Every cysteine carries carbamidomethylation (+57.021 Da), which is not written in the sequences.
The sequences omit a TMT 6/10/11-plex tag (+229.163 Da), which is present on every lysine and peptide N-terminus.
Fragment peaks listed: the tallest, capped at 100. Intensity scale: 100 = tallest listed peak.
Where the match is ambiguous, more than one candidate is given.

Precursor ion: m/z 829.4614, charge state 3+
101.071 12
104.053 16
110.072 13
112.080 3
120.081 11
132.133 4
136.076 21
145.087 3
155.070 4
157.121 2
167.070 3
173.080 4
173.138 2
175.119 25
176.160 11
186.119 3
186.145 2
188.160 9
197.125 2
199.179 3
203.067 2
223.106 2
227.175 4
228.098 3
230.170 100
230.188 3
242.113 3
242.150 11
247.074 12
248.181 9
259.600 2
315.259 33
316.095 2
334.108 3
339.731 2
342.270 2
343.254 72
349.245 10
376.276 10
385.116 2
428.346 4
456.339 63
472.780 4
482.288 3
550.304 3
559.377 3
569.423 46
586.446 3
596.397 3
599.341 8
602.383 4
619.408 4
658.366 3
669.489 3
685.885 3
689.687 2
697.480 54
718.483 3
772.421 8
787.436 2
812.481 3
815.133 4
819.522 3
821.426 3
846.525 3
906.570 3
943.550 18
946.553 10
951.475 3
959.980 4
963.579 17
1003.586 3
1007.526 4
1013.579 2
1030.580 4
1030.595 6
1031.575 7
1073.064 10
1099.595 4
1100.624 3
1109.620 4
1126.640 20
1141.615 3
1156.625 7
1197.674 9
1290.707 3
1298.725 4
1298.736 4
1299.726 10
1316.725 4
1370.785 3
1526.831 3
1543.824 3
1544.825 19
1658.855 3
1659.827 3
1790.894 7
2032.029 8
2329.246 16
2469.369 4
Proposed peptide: LLLQMDSSATAYGSTVSKR - 0.99
Formula: C102[13C]8H186N26[15N]2O34S; Mass error: +0.3 ppm; Share of listed intensity explained: 68%; Bond coverage: 15 of 18; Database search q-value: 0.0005; Source protein: Apolipoprotein B-100 (APOB, P04114); Location: 1146-1164; Measured neutral mass: 2485.362 Da; Residues the ladder does not order: S8-A9, G13-S14, S17-K18
Fragment ions: 175.12 y1 +R, 619.41 y3 +SK, 718.48 y4 +V, 819.52 y5 +T, 963.58 y7 +GS, 482.29 y7 2+, 1126.64 y8 +Y, 1197.67 y9 +A, 599.34 y9 2+, 1298.73 y10 +T, 1543.82 y13 +SSA, 772.42 y13 2+, 1658.86 y14 +D, 343.25 b1 +L, 456.34 b2 +L, 569.42 b3 +L, 697.48 b4 +Q, 943.55 b6 +MD, 1030.58 b7 +S, 1156.63 b18 2+, 602.38 y3-NH3, 946.55 y7-NH3, 1109.62 y8-NH3, 821.43 y14-NH3 2+, 1099.60 b8-H2O, 315.26 a1, 428.35 a2, 669.49 a4, 199.18 internal LL-CO, 203.07 internal DS, 227.18 internal LL, 242.15 internal LQ, 247.07 internal MD, 316.10 internal MDS-H2O, 334.11 internal MDS, 101.07 immonium Q, 104.05 immonium M, 136.08 immonium Y, 230.17 cleaved tag

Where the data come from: The analysed material came from Homo sapiens. The sample: material: secretome (cell culture supernatant). Protein cleavage by trypsin. Acquisition was done on Q Exactive.